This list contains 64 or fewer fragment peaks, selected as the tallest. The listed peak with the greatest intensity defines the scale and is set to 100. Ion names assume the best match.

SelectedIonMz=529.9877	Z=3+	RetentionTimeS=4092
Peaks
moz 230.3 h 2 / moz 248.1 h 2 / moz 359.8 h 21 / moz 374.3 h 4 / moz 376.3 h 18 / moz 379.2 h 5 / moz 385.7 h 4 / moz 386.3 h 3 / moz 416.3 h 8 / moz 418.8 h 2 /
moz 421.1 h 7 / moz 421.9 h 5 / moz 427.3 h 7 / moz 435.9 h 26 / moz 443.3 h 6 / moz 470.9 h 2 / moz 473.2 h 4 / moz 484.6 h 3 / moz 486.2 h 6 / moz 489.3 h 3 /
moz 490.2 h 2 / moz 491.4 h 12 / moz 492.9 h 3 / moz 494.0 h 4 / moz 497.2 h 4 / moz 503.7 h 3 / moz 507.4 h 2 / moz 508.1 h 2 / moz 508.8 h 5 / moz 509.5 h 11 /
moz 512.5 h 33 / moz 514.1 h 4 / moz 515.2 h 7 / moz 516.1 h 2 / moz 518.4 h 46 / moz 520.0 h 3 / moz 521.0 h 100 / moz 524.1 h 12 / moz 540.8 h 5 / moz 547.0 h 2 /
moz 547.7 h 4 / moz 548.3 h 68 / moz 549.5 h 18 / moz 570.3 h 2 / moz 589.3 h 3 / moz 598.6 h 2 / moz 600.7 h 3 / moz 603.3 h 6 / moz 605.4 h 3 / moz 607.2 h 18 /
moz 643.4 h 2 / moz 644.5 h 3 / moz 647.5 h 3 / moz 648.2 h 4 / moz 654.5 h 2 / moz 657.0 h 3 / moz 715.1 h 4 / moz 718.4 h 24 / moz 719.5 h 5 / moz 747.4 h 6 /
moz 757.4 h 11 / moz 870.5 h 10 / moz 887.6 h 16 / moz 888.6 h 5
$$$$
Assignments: y_1+ +K[+229.1629] at 376.3, y_2+ +D at 491.4, y_3+ +G at 548.3, y_4+ +K[+42.0106] at 718.4, y_4++ at 359.8, b_4+ at 643.4, b_5+ +N at 757.4, b_6+ +L at 870.5, b_6++ at 435.9, b_7++ +K[+42.0106] at 521.0, b_9++ +GD at 607.2, b_2+ or y_5++ at 416.3, precursor-H2O+++ at 524.1, y_4+ isotope at 719.5
Call: [+229.1629]-SVLNNLK[+42.0106]GDK[+229.1629] (99%)
Modified residues: a TMT 6/10/11-plex tag on the N-terminus, acetylation on K7 and a TMT 6/10/11-plex tag on K10 | Mass error: +1.0 ppm | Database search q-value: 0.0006 | Species: Homo sapiens | Precursor neutral mass: 1586.941 Da

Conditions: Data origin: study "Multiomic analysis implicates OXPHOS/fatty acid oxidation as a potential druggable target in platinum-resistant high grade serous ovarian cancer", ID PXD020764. Origin (species): Homo sapiens. Sample conditions: material: cells; health: high grade serous ovarian cancer; extract: acetyl-lysine peptide enrichment (acetylome); multiplexed conditions: cell line pairs (platinum-sensitive and resistant), carboplatin 8 h, 24 h or vehicle, plus bridge channel. Cleaved with trypsin. Acquisition: CID on Orbitrap Fusion. Fragment masses are of low resolution, good to about 0.5 m/z.